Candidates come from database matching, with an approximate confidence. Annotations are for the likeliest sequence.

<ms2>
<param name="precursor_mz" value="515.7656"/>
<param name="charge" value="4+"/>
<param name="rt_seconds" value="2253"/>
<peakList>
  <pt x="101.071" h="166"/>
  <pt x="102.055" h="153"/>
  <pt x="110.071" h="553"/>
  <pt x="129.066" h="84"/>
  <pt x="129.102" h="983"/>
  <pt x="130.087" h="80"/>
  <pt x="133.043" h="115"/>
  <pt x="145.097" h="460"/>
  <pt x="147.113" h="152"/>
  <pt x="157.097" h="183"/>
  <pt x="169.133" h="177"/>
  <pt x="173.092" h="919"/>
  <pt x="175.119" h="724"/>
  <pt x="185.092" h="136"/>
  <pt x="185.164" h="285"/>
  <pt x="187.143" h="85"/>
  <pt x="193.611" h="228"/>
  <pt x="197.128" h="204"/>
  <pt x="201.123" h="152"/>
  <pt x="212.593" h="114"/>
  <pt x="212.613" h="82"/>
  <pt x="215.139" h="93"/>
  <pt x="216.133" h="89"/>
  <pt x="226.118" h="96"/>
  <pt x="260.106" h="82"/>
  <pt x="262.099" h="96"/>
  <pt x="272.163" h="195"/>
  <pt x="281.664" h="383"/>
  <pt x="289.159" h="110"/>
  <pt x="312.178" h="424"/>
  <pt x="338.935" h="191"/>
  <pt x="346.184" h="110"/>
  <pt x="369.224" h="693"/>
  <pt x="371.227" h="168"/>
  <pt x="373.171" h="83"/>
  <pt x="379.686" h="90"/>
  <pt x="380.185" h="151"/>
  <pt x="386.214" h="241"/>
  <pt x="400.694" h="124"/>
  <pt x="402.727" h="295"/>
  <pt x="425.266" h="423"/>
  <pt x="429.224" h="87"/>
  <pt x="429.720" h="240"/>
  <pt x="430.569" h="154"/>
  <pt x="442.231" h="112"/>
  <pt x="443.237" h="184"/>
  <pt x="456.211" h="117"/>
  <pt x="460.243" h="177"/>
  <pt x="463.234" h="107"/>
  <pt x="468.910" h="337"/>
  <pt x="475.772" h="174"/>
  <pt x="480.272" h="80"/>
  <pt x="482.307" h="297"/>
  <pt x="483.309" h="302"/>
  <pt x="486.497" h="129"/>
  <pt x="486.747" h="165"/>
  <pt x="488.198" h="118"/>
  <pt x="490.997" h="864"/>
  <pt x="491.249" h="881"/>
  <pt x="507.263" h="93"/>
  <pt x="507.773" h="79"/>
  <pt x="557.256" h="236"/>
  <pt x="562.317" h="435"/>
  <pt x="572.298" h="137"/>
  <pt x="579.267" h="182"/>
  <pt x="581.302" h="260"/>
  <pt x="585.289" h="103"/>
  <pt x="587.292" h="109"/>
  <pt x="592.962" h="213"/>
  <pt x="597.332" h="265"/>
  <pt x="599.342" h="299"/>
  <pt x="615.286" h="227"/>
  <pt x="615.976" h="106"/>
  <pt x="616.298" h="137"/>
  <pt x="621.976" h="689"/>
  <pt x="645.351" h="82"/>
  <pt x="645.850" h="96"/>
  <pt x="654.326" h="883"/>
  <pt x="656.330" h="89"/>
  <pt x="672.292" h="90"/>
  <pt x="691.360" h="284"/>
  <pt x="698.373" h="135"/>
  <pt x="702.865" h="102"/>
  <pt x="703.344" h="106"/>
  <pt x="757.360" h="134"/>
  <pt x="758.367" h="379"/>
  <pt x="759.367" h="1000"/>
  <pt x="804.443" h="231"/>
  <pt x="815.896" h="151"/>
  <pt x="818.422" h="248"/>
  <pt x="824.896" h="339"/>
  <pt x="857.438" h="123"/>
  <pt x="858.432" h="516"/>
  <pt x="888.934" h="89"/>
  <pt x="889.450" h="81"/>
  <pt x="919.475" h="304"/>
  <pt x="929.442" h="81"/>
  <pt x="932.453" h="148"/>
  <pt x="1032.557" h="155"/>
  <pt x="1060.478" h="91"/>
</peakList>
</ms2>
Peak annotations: imm E = 102.06, imm H = 110.07, a2 = 169.13, y1 = 175.12, b2 = 197.13, y4^2 = 281.66, y2 = 312.18, y5^2 = 346.18, internal KEI = 371.23, internal KED = 373.17, y6^2 = 402.73, y3 = 425.27, y10^3 = 430.57, internal PSKE = 442.23, y7^2 = 460.24, y11^3 = 468.91, internal KEDD = 488.20, y16^4 = 491.00, y16^4 13C = 491.25, y12^3 = 507.26, y8-H2O^2 = 507.77, internal PSKED = 557.26, y4 = 562.32, y9-H2O^2 = 572.30, y9^2 = 581.30, y14^3 = 592.96, y15^3 = 621.98, y10^2 = 645.35, y10^2 13C = 645.85, y16^3 = 654.33, b6 = 656.33, internal PSKEDD = 672.29, y5 = 691.36, y11^2 = 702.87, y6 = 804.44, y13-H2O^2 = 815.90, y13^2 = 824.90, y14^2 = 888.93, y14^2 13C = 889.45, y7 = 919.48, y15^2 = 932.45, y8 = 1032.56
Assignment: VPSKEDDKEIDLEHLHR (very high)
Modifications: none
Theoretical neutral mass: 2059.0334 Da
Share of listed intensity explained: 48%
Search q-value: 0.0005
Measured neutral mass: 2059.033 Da
Order taken from the database: none

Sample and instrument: The study's record names Mus musculus and Rattus norvegicus. Sample conditions: material: brain plasma membrane-enriched fraction; genotype: TRPC1 knockout; treatment: affinity purification with anti-TRPC1 antibodies (1A+1B); extract: solubilised in ComplexioLyte CL-91. Protease: trypsin.